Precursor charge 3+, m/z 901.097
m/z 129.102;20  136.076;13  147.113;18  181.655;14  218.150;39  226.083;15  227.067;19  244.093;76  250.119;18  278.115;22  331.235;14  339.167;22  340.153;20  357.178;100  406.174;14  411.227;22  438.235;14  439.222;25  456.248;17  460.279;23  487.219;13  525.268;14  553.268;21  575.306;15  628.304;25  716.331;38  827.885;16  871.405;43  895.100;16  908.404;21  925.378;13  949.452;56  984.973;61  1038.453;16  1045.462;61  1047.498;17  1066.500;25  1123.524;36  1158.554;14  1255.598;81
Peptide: QDLVNYAGVSGDLNPIHW[+31.9898]DDEIAK
Confidence: highly likely
Monoisotopic mass: 2700.2667 Da; Protein: (3R)-hydroxyacyl-ACP dehydratase subunit HadB (hadB, I6WYY7); Protein positions: 25-48; Precursor neutral mass: 2700.269 Da; Order not fixed by the main ion series: Q1-D2, G8-V9, G11-N14, W18-D19
What each peak is: y1-H2O 129.102, Imm-Y 136.076, y1 147.113, y2 218.150, b2-H2O 226.083, b2-NH3 227.067, b2 244.093, int NY-CO 250.119, int NY 278.115, y3 331.235, b3-H2O 339.167, b3-NH3 340.153, b3 357.178, int NYAG 406.174, b4-H2O 438.235, b4-NH3 439.222, b4 456.248, y4 460.279, b5-NH3 553.268, y5 575.306, y10^2 628.304, b6-NH3 716.331, y14^2 827.885, y15^2 871.405, parent-H2O^3 895.100, y7 908.404, y17^2 949.452, y18^2 984.973, y8 1045.462, y19^2 1066.500, y20^2 1123.524, y9 1158.554, y10 1255.598

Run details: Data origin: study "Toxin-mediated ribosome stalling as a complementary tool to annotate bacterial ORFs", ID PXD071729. Sample origin: Mycobacterium tuberculosis H37Rv. The peptides result from digestion with trypsin. The instrument used was Orbitrap Eclipse.